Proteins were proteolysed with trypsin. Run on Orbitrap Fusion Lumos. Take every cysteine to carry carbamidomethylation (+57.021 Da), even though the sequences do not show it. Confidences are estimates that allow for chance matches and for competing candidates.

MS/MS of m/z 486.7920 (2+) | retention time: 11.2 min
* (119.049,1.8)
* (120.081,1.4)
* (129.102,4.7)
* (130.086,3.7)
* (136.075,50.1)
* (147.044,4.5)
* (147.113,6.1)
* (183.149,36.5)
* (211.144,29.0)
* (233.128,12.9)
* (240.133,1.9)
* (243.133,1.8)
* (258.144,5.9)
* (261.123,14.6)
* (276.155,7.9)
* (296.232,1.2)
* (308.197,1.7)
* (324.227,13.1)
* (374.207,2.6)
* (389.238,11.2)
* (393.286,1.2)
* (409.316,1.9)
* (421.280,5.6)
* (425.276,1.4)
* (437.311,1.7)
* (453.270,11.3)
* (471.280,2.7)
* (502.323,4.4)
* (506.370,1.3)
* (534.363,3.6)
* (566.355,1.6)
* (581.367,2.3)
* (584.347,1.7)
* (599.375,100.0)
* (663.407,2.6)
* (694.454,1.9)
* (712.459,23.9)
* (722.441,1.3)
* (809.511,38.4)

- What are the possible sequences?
  * YPLPLIEK 0.99

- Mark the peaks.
  m/z 147.113: y1
m/z 276.155: y2
m/z 389.238: y3
m/z 502.323: y4
m/z 599.375: y5
m/z 712.459: y6
m/z 809.511: y7
m/z 261.123: b2
m/z 374.207: b3
m/z 584.347: b5
m/z 129.102: y1-H2O
m/z 130.086: y1-NH3
m/z 258.144: y2-H2O
m/z 581.367: y5-H2O
m/z 694.454: y6-H2O
m/z 233.128: a2
m/z 183.149: internal-PL-CO
m/z 211.144: internal-PL
m/z 243.133: internal-IE
m/z 308.197: internal-PLP
m/z 324.227: internal-LPL
m/z 421.280: internal-PLPL
m/z 437.311: internal-LPLI
m/z 453.270: internal-PLIE
m/z 534.363: internal-PLPLI
m/z 663.407: internal-PLPLIE
m/z 136.075: immonium Y

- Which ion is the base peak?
  It is y5 at m/z 599.375: the last 5 residues (PLIEK), charge 1+.